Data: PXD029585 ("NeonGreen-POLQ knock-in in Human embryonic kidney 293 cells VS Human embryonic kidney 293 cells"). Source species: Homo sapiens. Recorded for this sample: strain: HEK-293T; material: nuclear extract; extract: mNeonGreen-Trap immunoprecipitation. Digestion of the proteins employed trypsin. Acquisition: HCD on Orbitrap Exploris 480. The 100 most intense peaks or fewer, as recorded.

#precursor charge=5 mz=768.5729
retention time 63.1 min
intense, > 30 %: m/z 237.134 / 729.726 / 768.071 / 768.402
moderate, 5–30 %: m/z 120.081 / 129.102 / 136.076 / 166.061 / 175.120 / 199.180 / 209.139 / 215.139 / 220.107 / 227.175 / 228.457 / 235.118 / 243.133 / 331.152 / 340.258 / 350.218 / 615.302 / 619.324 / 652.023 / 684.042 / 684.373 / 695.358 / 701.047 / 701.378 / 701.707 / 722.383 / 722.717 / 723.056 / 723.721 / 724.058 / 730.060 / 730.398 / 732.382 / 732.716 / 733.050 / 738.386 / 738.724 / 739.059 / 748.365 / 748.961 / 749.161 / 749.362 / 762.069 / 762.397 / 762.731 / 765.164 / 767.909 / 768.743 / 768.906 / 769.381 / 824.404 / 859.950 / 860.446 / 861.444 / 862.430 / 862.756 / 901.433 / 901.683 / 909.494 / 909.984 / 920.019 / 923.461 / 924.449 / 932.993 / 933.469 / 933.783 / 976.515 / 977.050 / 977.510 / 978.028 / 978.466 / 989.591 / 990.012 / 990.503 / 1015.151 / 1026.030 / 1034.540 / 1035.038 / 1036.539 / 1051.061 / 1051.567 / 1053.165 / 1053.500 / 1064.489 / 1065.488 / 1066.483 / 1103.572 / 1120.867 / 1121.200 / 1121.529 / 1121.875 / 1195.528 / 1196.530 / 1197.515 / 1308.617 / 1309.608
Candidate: VHLEGFNDEDVISRQDHEQETEKLELEIQQCK
Estimated probability: 0.99
Modified residues: none; Calculated mass: 3837.8116 Da; Matched intensity: 20%; Backbone bonds with an ion: 12 of 31; Protein's organism: Homo sapiens; Residues the ladder does not order: V1-H2, G5-E9, D10-I12, S13-H17, Q19-K23, I28-K32
Annotation: 120.081 immonium F, 129.102 y1-H2O, 209.139 a2, 237.134 b2, 350.218 b3, 619.324 y5, 722.383 y12-H2O^2, 748.365 y6, 765.164 precursor-NH3^5, 824.404 y20^3, 859.950 y14^2, 860.446 y14^2 M+1, 861.444 y7, 924.449 y15^2, 933.469 y23^3, 990.503 y8, 1103.572 y9, 1120.867 y28^3, 1121.200 y28^3 M+1, 1121.529 y28^3 M+2